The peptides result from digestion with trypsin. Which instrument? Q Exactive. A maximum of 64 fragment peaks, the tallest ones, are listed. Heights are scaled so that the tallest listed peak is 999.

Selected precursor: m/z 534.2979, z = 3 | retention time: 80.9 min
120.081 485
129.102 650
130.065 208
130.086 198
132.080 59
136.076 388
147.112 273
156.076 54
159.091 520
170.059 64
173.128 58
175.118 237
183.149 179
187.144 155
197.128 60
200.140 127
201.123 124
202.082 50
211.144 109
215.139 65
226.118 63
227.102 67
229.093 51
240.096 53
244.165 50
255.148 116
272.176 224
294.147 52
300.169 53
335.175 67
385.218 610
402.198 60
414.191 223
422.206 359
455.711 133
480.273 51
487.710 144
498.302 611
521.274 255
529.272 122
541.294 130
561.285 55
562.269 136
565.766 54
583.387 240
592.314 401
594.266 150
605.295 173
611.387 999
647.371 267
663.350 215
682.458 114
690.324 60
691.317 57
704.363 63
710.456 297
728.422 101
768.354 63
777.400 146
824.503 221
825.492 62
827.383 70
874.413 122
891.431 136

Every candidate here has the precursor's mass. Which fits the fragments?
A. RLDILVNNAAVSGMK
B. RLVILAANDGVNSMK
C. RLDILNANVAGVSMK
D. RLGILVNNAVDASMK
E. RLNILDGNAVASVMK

It is A, RLDILVNNAAVSGMK.

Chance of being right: 99%
Assignments: 611.387 = b5 | 129.102 = y1-H2O | 498.302 = b4 | 385.218 = b3 | 592.314 = y6 | 422.206 = y4 | 710.456 = b6 | 147.112 = y1 | 521.274 = y5 | 824.503 = b7 | 663.350 = y7 | 130.086 = y1-NH3 | 777.400 = y8 | 891.431 = y9 | 874.413 = y9-NH3 | 682.458 = a6 | 335.175 = y3 | 229.093 = int. NN